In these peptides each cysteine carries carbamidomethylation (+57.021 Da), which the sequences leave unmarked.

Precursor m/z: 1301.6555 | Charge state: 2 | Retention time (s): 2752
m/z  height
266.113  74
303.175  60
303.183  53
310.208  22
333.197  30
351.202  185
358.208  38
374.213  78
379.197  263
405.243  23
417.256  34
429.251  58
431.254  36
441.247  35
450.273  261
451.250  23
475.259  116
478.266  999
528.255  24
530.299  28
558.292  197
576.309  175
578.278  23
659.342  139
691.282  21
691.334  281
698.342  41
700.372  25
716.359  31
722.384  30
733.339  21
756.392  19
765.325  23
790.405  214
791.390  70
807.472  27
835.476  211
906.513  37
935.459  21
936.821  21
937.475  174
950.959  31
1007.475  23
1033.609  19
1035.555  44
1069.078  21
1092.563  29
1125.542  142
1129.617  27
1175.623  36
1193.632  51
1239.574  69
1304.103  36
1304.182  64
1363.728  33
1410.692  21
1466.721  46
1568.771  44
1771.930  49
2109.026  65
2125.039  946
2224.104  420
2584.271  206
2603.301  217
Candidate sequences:
#1 [Gln->pyro-Glu]-QGPIVPFIAETGGLNGMFVDTTAQR | 99%
Modifications: cyclisation to pyroglutamate on the N-terminus; Precursor mass error: +2.6 ppm; Matched intensity: 78%; Bonds covered: 18 of 24; Protein: Bifunctional protein PutA (putA, A0A0H3C5Q1); Residues: 780-804; Organism: Caulobacter vibrioides; Order not shown by the fragments: Q1-P3, P6-F7, G13-L14, G16-M17, Q24-R25
Fragment ions: b3 at 266.113 | y2 at 303.175 | a4 at 351.202 | y3 at 374.213 | b4 at 379.197 | int(PFIA) at 429.251 | a5 at 450.273 | y4 at 475.259 | b5 at 478.266 | b6-NH3 at 558.292 | y5 at 576.309 | int(PFIAET) at 659.342 | y6 at 691.334 | b7 at 722.384 | y7 at 790.405 | a8 at 807.472 | b8 at 835.476 | b9 at 906.513 | y8 at 937.475 | b10 at 1035.555 | y10 at 1125.542 | b12-H2O at 1175.623 | b12 at 1193.632 | y11 at 1239.574 | b14 at 1363.728 | y14 at 1466.721 | y20 at 2125.039 | y21 at 2224.104

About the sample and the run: The sample was obtained from Caulobacter vibrioides NA1000. Enzyme: trypsin. Instrument: timsTOF Pro.